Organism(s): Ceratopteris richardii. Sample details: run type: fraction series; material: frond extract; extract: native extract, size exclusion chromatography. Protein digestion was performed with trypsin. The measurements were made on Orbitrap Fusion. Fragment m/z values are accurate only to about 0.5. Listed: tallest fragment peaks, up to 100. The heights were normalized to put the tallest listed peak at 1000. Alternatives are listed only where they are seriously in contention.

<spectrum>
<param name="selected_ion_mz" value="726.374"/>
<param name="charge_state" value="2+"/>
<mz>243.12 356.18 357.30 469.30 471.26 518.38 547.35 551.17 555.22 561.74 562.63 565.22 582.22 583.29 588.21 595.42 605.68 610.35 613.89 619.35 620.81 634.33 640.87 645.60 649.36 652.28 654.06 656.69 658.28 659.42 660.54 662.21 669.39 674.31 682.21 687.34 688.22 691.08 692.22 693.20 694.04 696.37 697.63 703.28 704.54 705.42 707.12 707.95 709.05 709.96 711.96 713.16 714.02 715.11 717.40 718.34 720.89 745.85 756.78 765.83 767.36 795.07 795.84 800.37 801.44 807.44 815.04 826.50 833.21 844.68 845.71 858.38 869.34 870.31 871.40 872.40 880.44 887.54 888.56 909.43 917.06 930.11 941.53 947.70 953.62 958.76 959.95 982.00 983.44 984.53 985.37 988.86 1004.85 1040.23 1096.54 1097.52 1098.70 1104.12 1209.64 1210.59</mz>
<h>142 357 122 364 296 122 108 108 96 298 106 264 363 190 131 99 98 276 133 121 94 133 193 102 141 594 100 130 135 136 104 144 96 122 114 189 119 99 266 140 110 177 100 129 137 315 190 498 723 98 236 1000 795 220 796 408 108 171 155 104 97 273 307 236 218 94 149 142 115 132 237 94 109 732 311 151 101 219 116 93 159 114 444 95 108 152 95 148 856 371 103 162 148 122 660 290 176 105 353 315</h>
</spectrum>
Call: NQIILFASSEDSK
Probability correct: 99%
Modified residues: none | Calculated monoisotopic mass: 1450.7304 Da | Share of listed intensity explained: 34% | Bonds covered: 7 of 12 | Protein match: Protein disulfide-isomerase (KP509_28G020200, A0A8T2RBT0) | Protein positions: 321-333 | Residues the ladder does not order: F6-A7, S9-K13
Ion assignments: y5 = 565.22, y6 = 652.28, y8 = 870.31, y9 = 983.44, y10 = 1096.54, y11 = 1209.64, y12++ = 669.39, b2 = 243.12, b3 = 356.18, b4 = 469.30, b5 = 582.22, b7 = 800.37, b8 = 887.54, precursor-H2O++ = 717.40, b3 iso1 = 357.30, y8 iso1 = 871.40, b8 iso1 = 888.56, y9 iso1 = 984.53, y10 iso1 = 1097.52, y11 iso1 = 1210.59